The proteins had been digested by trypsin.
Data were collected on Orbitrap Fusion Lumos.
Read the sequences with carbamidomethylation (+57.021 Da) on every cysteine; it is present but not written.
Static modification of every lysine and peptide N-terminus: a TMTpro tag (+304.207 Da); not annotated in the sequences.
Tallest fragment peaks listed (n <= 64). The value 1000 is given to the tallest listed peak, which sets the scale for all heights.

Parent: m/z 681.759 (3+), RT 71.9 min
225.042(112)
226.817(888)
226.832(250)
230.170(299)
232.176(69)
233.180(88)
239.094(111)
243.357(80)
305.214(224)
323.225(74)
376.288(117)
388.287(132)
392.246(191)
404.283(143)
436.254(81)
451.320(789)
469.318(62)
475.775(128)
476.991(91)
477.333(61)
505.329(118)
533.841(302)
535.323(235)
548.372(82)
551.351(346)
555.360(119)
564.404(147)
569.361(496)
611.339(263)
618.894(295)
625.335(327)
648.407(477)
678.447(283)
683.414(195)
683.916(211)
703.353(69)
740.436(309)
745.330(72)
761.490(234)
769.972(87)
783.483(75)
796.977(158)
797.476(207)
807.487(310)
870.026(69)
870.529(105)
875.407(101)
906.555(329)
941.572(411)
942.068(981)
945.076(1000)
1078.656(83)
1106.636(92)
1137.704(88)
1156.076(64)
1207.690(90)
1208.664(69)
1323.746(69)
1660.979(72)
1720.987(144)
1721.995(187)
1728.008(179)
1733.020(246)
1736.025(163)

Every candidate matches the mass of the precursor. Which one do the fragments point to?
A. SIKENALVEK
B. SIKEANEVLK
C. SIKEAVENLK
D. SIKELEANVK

SIKEAVENLK, listed as C.

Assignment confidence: confident
Marked peaks: y1 +K = 451.32 | y2 +L = 564.40 | y3 +N = 678.45 | y4 +E = 807.49 | y5 +V = 906.56 | y7 +EA = 1106.64 | y8²⁺ +K = 769.97 | b1 +S = 392.25 | b2 +I = 505.33 | b3²⁺ +K = 469.32 | b4²⁺ +E = 533.84 | b5 +A = 1137.70 | b5²⁺ = 569.36 | b6²⁺ +V = 618.89 | b7²⁺ +E = 683.41 | b8²⁺ +N = 740.44 | b9²⁺ +L = 796.98 | a2 = 477.33 | tag ion = 305.21 | b7²⁺ 13C = 683.92 | b9²⁺ 13C = 797.48